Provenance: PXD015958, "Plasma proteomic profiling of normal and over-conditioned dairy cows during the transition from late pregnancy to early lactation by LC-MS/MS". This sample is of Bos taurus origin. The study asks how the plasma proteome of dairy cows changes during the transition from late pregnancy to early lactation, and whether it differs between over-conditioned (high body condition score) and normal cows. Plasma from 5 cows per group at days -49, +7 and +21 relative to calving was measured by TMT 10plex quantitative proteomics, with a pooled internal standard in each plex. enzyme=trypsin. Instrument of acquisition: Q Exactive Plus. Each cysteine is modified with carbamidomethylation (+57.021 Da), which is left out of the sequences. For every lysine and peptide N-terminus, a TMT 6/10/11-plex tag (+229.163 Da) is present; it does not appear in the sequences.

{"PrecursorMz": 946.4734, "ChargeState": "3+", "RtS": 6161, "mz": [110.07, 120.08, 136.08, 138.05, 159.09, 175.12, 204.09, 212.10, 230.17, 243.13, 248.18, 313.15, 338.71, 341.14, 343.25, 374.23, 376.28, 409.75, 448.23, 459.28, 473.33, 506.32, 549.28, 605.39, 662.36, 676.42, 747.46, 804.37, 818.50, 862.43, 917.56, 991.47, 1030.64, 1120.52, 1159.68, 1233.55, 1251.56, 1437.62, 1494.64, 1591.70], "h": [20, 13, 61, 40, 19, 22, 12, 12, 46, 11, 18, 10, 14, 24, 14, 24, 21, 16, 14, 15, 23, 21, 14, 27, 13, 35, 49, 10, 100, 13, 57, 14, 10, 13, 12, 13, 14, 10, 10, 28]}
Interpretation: LYVAAAVIESPGGEMEEAELTSWR (90%)
Mods: only the fixed ones | Calculated mass: 2836.4156 Da | Precursor mass error: -6.1 ppm | Matched intensity: 74% | Backbone bonds with an ion: 20 of 23 | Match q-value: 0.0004 | Observed mass: 2836.398 Da | Stretches of unproven order: G13-E14, A18-E19, S22-W23
Fragment matches: 818.50 is b6; 136.08 is Imm-Y; 917.56 is b7; 747.46 is b5; 230.17 is cleaved tag; 676.42 is b4; 1591.70 is y14; 605.39 is b3; 341.14 is int. PGGE; 175.12 is y1; 506.32 is b2; 159.09 is Imm-W; 448.23 is y3; 1251.56 is y10; 549.28 is y4; 991.47 is y8; 343.25 is b1; 1233.55 is y10-H2O; 662.36 is y5; 862.43 is y7; 1120.52 is y9; 212.10 is int. PGG; 1159.68 is b9; 243.13 is int. IE; 1494.64 is y13; 1437.62 is y12; 1030.64 is b8